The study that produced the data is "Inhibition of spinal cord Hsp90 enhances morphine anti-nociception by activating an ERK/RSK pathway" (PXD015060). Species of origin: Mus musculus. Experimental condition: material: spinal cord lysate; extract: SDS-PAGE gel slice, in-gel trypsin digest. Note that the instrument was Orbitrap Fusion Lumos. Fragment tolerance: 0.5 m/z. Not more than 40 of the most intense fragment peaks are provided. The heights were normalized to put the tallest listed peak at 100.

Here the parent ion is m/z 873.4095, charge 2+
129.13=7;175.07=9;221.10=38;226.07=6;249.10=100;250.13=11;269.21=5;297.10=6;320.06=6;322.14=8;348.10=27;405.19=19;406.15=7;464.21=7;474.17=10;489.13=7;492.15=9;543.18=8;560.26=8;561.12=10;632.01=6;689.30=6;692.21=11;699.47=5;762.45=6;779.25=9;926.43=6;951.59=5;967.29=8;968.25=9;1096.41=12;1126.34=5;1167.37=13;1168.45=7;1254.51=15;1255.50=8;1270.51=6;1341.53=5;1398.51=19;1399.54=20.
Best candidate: (pyro)-QHVGSSAEFMEAWRK (99%)
Modifications: cyclisation to pyroglutamate on the N-terminus
Chemical formula: C77H112N22O23S
Theoretical neutral mass: 1744.7991 Da
Error: +3.0 ppm
Explained intensity: 79%
Backbone bonds with an ion: 11 of 14
Organism: Mus musculus
Assigned peaks: 129.13 = y1-H2O, 221.10 = a2, 249.10 = b2, 320.06 = a3, 348.10 = b3, 405.19 = b4, 406.15 = b4 M+1, 464.21 = a5, 474.17 = b5-H2O, 489.13 = y3, 492.15 = b5, 543.18 = y4-NH3, 560.26 = y4, 561.12 = b6-H2O, 689.30 = y5, 779.25 = b8, 926.43 = b9, 967.29 = y7, 1096.41 = y8, 1167.37 = y9, 1254.51 = y10, 1255.50 = y10 M+1, 1341.53 = y11, 1398.51 = y12, 1399.54 = y12 M+1